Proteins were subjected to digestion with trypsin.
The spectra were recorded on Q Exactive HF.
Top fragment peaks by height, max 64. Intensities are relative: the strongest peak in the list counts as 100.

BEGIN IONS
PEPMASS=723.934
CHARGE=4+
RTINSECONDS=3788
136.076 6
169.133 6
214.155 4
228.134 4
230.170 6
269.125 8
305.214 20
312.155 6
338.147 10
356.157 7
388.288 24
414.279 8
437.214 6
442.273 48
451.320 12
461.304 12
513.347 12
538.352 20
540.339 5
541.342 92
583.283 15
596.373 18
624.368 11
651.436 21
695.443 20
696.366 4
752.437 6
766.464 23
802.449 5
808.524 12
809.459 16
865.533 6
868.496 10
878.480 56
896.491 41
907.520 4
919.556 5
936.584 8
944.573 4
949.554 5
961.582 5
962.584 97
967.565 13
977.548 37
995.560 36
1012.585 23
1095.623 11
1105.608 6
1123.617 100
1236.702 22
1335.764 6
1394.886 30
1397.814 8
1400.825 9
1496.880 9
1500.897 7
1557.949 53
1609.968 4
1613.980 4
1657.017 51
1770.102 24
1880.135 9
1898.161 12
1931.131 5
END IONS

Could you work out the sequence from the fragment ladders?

The precursor sits at m/z 723.934 with charge 4+, so the neutral mass is 2891.707 Da.

Start at 19.018 (water plus a proton) and follow the y series from the C-terminus:
y1 451.320: +432.302 = K(+304.21)
y2 538.352: +87.032 = S
y3 651.436: +113.084 = L/I
y4 766.464: +115.028 = D
y5 865.533: +99.069 = V
y6 962.584: +97.051 = P
y7 1394.886: +432.302 = K(+304.21)
y8 1557.949: +163.063 = Y
y9 1657.017: +99.068 = V
y10 1770.102: +113.085 = L/I
y11 1898.161: +128.059 = Q
End of the y ladder to MH+: 994.55 = an unread stretch

The b series is read from the N-terminus and starts from a proton (1.007):
b1 442.273: +441.266 = H with the terminal +304.21
b2 541.342: +99.069 = V
b ion 752.437: +211.095 = a gap that fits N + P (order open)
b ion 809.459: +57.022 = G
b ion 896.491: +87.032 = S
b ion 995.560: +99.069 = V
b ion 1123.617: +128.057 = Q
b ion 1236.702: +113.085 = L/I
b ion 1335.764: +99.062 = V
b ion 1931.131: +595.367 = a gap that fits K(+304.21) + Y (order open)

Partial sequence: (tmtpro)-HV(211.095 Da)GSVQLVYK(tmtpro)PVDLSK(tmtpro). L = Leu or Ile.

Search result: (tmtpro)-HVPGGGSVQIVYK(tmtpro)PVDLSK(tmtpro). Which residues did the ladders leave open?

The gap of 211.095 is PGG, calculated 211.096.
The whole peptide comes to 2891.705 Da, against 2891.707 measured.

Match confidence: 0.99
Peak labels: b9 1123.617; y6 962.584; b2 541.342; b7-H2O 878.480; y8 1557.949; y9 1657.017; b1 442.273; b7 896.491; b8-H2O 977.548; b8 995.560; y7 1394.886; y10 1770.102; y4 766.464; b10 1236.702; y3 651.436; y2 538.352; int(VYK(tmtpro)) 695.443; tag ion 305.214; int(YK(tmtpro)) 596.373; b6 809.459; a8 967.565; y11 1898.161; y1 451.320; int(IVYK(tmtpro)) 808.524; a2 513.347; a9 1095.623; a7 868.496; y11-H2O 1880.135; a1 414.279; int(PGGG) 269.125; int(PGGGS) 356.157; b9-H2O 1105.608; y5 865.533; int(PVD) 312.155; b5 752.437; imm. Y 136.076; b11 1335.764; b13 1931.131; y6-H2O 944.573; int(VQ) 228.134